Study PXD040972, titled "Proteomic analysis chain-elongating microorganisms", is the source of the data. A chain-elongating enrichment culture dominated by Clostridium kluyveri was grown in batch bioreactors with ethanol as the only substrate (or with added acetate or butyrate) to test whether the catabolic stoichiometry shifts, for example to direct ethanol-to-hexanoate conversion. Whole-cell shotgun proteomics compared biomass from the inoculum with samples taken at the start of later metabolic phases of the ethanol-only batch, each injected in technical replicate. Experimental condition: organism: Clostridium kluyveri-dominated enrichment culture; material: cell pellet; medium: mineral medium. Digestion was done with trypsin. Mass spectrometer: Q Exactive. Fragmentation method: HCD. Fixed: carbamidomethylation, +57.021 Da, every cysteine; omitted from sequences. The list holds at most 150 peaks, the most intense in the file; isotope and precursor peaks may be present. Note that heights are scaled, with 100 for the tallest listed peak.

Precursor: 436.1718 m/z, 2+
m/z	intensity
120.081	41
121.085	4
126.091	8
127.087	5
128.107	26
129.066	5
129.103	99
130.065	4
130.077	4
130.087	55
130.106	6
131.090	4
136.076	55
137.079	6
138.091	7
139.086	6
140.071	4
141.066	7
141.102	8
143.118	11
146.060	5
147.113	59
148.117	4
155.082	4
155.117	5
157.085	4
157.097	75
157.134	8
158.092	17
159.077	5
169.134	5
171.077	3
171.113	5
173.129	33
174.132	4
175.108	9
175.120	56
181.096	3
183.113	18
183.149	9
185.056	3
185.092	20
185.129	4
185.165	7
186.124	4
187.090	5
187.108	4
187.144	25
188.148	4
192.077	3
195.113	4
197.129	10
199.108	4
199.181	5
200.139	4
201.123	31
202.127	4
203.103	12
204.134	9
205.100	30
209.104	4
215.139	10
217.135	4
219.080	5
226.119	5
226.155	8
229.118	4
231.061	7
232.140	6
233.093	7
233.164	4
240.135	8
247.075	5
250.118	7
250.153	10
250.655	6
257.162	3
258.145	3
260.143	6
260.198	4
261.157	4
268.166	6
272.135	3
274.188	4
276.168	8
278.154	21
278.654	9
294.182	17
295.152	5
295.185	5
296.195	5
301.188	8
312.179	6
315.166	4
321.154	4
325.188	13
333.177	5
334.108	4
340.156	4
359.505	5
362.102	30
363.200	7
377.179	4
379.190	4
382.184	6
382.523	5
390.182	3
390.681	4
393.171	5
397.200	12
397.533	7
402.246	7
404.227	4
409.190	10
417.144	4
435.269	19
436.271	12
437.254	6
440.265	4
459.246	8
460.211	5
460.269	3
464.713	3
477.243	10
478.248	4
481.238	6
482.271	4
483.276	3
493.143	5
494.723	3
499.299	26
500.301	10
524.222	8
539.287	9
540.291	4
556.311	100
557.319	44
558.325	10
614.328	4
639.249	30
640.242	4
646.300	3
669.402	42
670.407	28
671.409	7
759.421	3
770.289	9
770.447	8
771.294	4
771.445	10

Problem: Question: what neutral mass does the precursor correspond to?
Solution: 870.329 Da, where the mass equals 2 times (m/z − 1.00728).

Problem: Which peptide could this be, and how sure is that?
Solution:
1. TMDDMMK	0.99

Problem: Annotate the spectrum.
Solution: 129.103 = y1-H2O+ | 130.087 = y1-NH3+ | 131.090 = y1-NH3+ M+1 | 147.113 = y1+ | 148.117 = y1+ M+1 | 205.100 = a2+ | 233.093 = b2+ | 260.143 = y2-H2O+ | 278.154 = y2+ | 409.190 = y3+ | 524.222 = y4+ | 639.249 = y5+ | 770.289 = y6+ | 771.294 = y6+ M+1

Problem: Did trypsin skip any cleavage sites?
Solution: The peptide contains none.

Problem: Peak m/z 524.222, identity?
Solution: The ion y4+ gives the peak at m/z 524.222; it corresponds to the last 4 residues (DMMK), charge 1+.